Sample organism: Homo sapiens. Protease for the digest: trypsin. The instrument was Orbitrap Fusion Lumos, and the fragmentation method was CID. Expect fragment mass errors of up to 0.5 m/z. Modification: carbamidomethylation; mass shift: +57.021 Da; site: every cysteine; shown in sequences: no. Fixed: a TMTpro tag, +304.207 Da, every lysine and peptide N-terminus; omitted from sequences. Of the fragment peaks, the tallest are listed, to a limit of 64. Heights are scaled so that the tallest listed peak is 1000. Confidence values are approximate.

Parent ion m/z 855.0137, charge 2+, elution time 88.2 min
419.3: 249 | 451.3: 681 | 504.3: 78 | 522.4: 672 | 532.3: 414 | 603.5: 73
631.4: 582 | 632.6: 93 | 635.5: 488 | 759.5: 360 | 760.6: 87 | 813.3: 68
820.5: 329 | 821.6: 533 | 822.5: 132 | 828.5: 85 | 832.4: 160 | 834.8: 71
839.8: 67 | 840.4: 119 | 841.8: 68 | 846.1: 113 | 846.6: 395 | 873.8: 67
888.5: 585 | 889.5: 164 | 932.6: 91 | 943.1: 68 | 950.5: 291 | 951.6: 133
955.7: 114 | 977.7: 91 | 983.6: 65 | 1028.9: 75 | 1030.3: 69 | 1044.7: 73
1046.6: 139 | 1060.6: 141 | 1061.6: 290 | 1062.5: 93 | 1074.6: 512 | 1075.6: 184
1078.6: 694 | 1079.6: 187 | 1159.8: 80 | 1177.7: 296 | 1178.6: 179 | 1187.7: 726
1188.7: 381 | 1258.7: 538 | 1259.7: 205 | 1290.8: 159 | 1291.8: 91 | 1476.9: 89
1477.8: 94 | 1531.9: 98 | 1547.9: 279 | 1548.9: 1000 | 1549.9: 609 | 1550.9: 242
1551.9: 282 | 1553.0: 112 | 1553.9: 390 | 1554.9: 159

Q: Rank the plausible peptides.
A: NLVQEWLAK
Estimated probability: 99%

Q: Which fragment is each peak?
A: 419.3 b1 | 451.3 y1 | 522.4 y2 | 532.3 b2 | 603.5 a3 | 631.4 b3 | 632.6 b3+i | 635.5 y3 | 759.5 b4 | 760.6 b4+i | 821.6 y4 | 822.5 y4+i | 846.1 prec-H2O(2+) | 888.5 b5 | 889.5 b5+i | 932.6 y5-H2O | 950.5 y5 | 951.6 y5+i | 1046.6 a6 | 1060.6 y6-H2O | 1061.6 y6-NH3 | 1062.5 y6-NH3+i | 1074.6 b6 | 1075.6 b6+i | 1078.6 y6 | 1079.6 y6+i | 1177.7 y7 | 1178.6 y7+i | 1187.7 b7 | 1188.7 b7+i | 1258.7 b8 | 1259.7 b8+i | 1290.8 y8 | 1291.8 y8+i

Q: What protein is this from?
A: Alkaline phosphatase, placental type (ALPP, P05187), residues 254 to 262; the same sequence is also encoded elsewhere (other genes: 2).

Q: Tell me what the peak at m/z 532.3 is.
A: The signal at m/z 532.3 is annotated b2: the first 2 residues (NL), charge 1+.

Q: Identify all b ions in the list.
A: b1, b2, b3, b4, b5, b6, b7 and b8.